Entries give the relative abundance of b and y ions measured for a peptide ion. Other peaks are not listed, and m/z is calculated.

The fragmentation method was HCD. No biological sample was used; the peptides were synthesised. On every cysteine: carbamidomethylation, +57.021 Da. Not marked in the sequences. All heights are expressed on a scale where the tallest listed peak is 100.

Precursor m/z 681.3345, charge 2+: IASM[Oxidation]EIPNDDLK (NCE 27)
147.11   3 = y(1)
185.13   11 = b(2)
260.20   7 = y(2)
272.16   4 = b(3)
375.22   3 = y(3)
419.20   2 = b(4)
490.25   2 = y(4)
545.76   5 = y(9)++
548.24   16 = b(5)
589.27   15 = y(10)++
604.29   2 = y(5)
624.79   3 = y(11)++
661.32   10 = b(6)
701.35   100 = y(6)
814.43   15 = y(7)
943.47   17 = y(8)
1090.51   4 = y(9)
1177.54   9 = y(10)
1248.58   4 = y(11)

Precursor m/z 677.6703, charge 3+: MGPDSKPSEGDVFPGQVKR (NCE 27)
175.12   7 = y(1)
189.07   3 = b(2)
286.12   1 = b(3)
342.71   45 = y(6)++
401.15   3 = b(4)
402.28   1 = y(3)
416.25   16 = y(7)++
465.78   3 = y(8)++
551.23   22 = b(11)++
551.80   1 = y(10)++
587.36   10 = y(5)
600.76   13 = b(12)++
616.28   6 = b(6)
684.42   100 = y(6)
708.37   12 = y(13)++
772.41   3 = y(14)++
815.93   7 = y(15)++
831.48   22 = y(7)
873.44   4 = y(16)++
921.97   9 = y(17)++
929.40   3 = b(9)
930.55   3 = y(8)
950.48   13 = y(18)++
1101.45   13 = b(11)
1200.52   16 = b(12)
1347.59   10 = b(13)
1415.73   3 = y(13)

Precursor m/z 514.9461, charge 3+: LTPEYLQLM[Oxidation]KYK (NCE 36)
147.11   41 = y(1)
215.14   100 = b(2)
310.18   62 = y(2)
349.70   2 = y(5)++
413.73   3 = y(6)++
438.27   50 = y(3)
470.27   14 = y(7)++
551.80   19 = y(8)++
585.31   50 = y(4)
616.32   20 = y(9)++
617.33   6 = b(10)++
664.85   50 = y(10)++
698.39   53 = y(5)
715.37   2 = y(11)++
826.45   41 = y(6)
939.53   33 = y(7)
1102.60   34 = y(8)
1231.64   14 = y(9)

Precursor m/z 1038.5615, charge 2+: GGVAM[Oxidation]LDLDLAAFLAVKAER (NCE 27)
175.12   22 = y(1)
214.12   15 = b(3)
285.16   22 = b(4)
304.16   7 = y(2)
375.20   27 = y(3)
432.19   25 = b(5)
503.29   55 = y(4)
545.28   23 = b(6)
602.36   16 = y(5)
660.30   28 = b(7)
673.40   34 = y(6)
708.91   7 = y(13)++
773.39   20 = b(8)
786.48   34 = y(7)
888.41   20 = b(9)
896.49   20 = y(16)++
932.01   44 = y(17)++
933.55   57 = y(8)
1001.50   18 = b(10)
1004.59   100 = y(9)
1072.53   19 = b(11)
1075.63   100 = y(10)
1143.57   12 = b(12)
1188.71   70 = y(11)
1290.64   12 = b(13)
1303.74   96 = y(12)
1416.82   60 = y(13)
1531.85   79 = y(14)
1644.93   44 = y(15)
1791.97   8 = y(16)

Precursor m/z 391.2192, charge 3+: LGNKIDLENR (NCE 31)
171.11   8 = b(2)
175.12   19 = y(1)
285.16   2 = b(3)
289.16   37 = y(2)
321.18   3 = b(6)++
413.25   22 = b(4)
418.20   32 = y(3)
444.25   28 = y(7)++
501.27   6 = y(8)++
526.33   2 = b(5)
529.78   37 = y(9)++
531.29   44 = y(4)
641.36   9 = b(6)
646.32   100 = y(5)
759.40   68 = y(6)
887.49   6 = y(7)

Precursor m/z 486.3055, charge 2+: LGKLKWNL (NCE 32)
132.10   23 = y(1)
171.11   18 = b(2)
246.14   18 = y(2)
299.21   29 = b(3)
363.74   7 = b(6)++
401.25   27 = y(6)++
412.29   39 = b(4)
420.76   16 = b(7)++
429.76   100 = y(7)++
432.22   20 = y(3)
540.39   12 = b(5)
560.32   48 = y(4)
673.40   51 = y(5)
726.47   16 = b(6)
801.50   19 = y(6)
840.51   15 = b(7)
858.52   63 = y(7)

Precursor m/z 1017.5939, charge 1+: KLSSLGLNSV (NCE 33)
242.19   16 = b(2)
319.16   20 = y(3)
329.22   21 = b(3)
416.25   19 = b(4)
529.33   59 = b(5)
586.36   33 = b(6)
602.35   14 = y(6)
699.44   100 = b(7)
813.48   56 = b(8)
900.51   27 = b(9)

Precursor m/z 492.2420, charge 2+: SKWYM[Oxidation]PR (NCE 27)
175.12   2 = y(1)
216.13   41 = b(2)
272.17   5 = y(2)
384.68   2 = y(5)++
402.21   13 = b(3)
419.21   5 = y(3)
448.73   10 = y(6)++
565.28   2 = b(4)
582.27   39 = y(4)
768.35   100 = y(5)

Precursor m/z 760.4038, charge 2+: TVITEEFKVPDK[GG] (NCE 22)
201.12   27 = b(2)
261.16   12 = y(1)
314.21   15 = b(3)
376.18   3 = y(2)
415.26   9 = b(4)
473.24   100 = y(3)
544.30   5 = b(5)
553.28   3 = y(8)++
572.30   15 = y(4)
603.80   10 = y(9)++
660.35   48 = y(10)++
673.34   10 = b(6)
700.40   17 = y(5)
709.88   1 = y(11)++
820.41   7 = b(7)
847.47   29 = y(6)
948.50   8 = b(8)
976.51   20 = y(7)
1047.57   75 = b(9)
1105.55   18 = y(8)
1144.62   2 = b(10)
1206.60   35 = y(9)
1259.65   9 = b(11)
1319.68   12 = y(10)

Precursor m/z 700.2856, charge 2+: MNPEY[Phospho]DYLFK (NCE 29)
147.11   6 = y(1)
246.09   10 = b(2)
294.18   4 = y(2)
570.33   2 = y(4)
577.74   100 = y(8)++
634.77   3 = y(9)++
928.39   5 = y(6)
1057.43   4 = y(7)
1154.48   37 = y(8)

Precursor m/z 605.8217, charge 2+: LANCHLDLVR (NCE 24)
175.12   20 = y(1)
185.13   13 = b(2)
274.19   4 = y(2)
299.17   7 = b(3)
376.72   5 = y(6)++
387.27   20 = y(3)
456.74   12 = y(7)++
459.20   6 = b(4)
502.30   17 = y(4)
513.76   100 = y(8)++
549.28   53 = y(9)++
596.26   14 = b(5)
615.38   24 = y(5)
709.35   11 = b(6)
752.44   27 = y(6)
824.37   16 = b(7)
912.47   16 = y(7)
937.46   5 = b(8)
1026.51   14 = y(8)
1036.52   14 = b(9)
1097.55   2 = y(9)